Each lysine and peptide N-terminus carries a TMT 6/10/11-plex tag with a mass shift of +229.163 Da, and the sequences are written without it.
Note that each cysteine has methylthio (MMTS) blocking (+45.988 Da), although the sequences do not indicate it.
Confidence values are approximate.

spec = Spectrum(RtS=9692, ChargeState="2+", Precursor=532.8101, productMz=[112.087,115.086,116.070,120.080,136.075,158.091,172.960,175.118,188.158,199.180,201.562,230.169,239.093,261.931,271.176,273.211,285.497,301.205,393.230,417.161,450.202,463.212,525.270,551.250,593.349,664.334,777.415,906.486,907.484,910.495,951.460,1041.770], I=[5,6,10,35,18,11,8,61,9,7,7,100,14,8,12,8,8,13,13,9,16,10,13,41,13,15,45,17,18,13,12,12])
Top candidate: ACTILLR
Estimated confidence: very strong, 99%
Close rivals: none
Mods: only the fixed ones | Monoisotopic mass: 1063.6085 Da | Precursor error: -2.7 ppm | Matched intensity: 56% | Bonds covered: 6 of 6 | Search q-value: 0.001 | Stretches of unproven order: none
Peak identities: cleaved tag at 230.169 | y1+ at 175.118 | b5+ at 777.415 | b3+ at 551.250 | b2+ at 450.202 | b4+ at 664.334 | b1+ at 301.205 | y2-NH3+ at 271.176 | y1-NH3+ at 158.091 | a1+ at 273.211 | immonium R-NH3 at 112.087

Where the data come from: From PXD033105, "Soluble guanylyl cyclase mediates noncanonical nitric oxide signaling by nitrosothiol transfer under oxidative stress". Species in the dataset: Mus musculus and Rattus norvegicus. Digestion: trypsin. Instrument = Q Exactive HF.